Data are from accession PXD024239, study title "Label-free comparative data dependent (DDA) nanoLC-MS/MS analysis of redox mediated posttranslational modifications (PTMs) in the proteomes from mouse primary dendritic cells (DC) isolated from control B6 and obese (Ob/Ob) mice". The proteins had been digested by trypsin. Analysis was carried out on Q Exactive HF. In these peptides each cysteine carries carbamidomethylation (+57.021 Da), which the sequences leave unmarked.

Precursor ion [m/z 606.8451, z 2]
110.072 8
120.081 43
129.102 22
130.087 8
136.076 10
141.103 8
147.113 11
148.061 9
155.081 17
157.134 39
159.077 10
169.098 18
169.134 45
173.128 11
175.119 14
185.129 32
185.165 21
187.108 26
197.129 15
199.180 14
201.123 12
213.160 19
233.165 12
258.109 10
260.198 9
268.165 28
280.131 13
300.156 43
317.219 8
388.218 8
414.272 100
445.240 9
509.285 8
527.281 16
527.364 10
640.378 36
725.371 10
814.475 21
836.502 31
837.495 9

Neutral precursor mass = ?
The calculation (m/z − 1.00728) × 2 returns 1211.676 Da.

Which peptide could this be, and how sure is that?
{"LADVSAELPGLK": "very strong, 99%"}

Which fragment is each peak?
147.113 (y_1), 260.198 (y_2), 317.219 (y_3), 414.272 (y_4), 814.475 (y_8), 185.129 (b_2), 300.156 (b_3), 129.102 (y_1-H2O), 130.087 (y_1-NH3), 157.134 (a_2), 268.165 (LPG internal)

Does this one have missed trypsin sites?
Count: 0.

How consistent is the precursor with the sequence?
From the calculated m/z, 606.8454, an error of -0.4 ppm follows.